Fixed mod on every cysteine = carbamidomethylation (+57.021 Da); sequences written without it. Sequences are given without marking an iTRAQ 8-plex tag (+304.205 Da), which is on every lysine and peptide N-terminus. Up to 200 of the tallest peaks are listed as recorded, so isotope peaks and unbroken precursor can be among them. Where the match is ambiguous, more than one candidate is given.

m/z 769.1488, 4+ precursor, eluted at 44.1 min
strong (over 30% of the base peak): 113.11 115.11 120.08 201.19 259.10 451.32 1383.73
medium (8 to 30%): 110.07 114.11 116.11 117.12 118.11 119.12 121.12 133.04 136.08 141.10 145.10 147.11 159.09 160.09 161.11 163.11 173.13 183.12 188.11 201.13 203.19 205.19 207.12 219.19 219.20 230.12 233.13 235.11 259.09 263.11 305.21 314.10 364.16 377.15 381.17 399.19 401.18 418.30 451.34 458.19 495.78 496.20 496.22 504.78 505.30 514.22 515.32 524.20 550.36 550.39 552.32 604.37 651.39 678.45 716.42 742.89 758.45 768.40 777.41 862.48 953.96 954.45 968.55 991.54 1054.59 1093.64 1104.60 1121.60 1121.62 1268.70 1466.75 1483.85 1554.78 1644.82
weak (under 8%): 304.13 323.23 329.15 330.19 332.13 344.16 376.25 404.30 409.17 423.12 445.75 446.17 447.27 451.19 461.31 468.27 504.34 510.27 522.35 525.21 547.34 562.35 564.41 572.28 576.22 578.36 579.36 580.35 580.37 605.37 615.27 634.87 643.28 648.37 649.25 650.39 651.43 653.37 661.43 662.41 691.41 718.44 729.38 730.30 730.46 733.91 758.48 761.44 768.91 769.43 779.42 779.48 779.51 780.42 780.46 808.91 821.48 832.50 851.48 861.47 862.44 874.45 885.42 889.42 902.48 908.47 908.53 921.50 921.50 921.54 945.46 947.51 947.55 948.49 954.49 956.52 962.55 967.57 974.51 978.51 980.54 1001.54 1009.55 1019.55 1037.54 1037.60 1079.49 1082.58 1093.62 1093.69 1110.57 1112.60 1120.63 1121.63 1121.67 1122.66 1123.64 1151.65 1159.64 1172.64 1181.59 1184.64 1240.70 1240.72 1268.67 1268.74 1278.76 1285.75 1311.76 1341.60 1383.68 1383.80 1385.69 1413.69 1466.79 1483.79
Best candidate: RAPEYSLFDTCFDLSGMTQVK
Confidence in the match: 99%
Alternative assignments: none
Modifications: only the fixed ones
Elemental formula: C122[13C]14H213N33[15N]2O41S2
Calculated monoisotopic mass: 3072.5510 Da
Precursor mass error: +4.9 ppm
Intensity explained: 33%
Cleavages seen: 15 of 20
Protein: Peptidase A1 domain-containing protein (Ahy_B02g057577, A0A445ACL8)
Neutral mass: 3072.566 Da
Annotation: 113.11: reporter, 114.11: reporter, 115.11: reporter, 116.11: reporter, 117.12: reporter, 118.11: reporter, 119.12: reporter, 133.04: Imm-C(cam), 136.08: Imm-Y, 451.32: y1, 461.31: b1, 495.78: b6-18^2+, 504.78: b6^2+, 515.32: b2-17, 550.39: y2, 552.32: b7-18^2+, 661.43: y3-17, 678.45: y3, 742.89: b10^2+, 758.45: b4, 921.50: b5, 945.46: b13-17^2+, 953.96: b13^2+, 967.57: y6, 991.54: b6-17, 1054.59: y7, 1093.64: a7, 1104.60: b7-17, 1121.62: b7, 1240.70: a8, 1268.70: b8, 1383.73: b9, 1466.75: b10-18, 1644.82: b11

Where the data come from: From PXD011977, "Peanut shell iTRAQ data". The specimen is from Arachis hypogaea. Experimental condition: run type: fraction series; material: shell; extract: high-pH reversed-phase peptide fraction; itraq channels: mixed treatment conditions. The peptides result from digestion with trypsin. Instrument: TripleTOF 5600.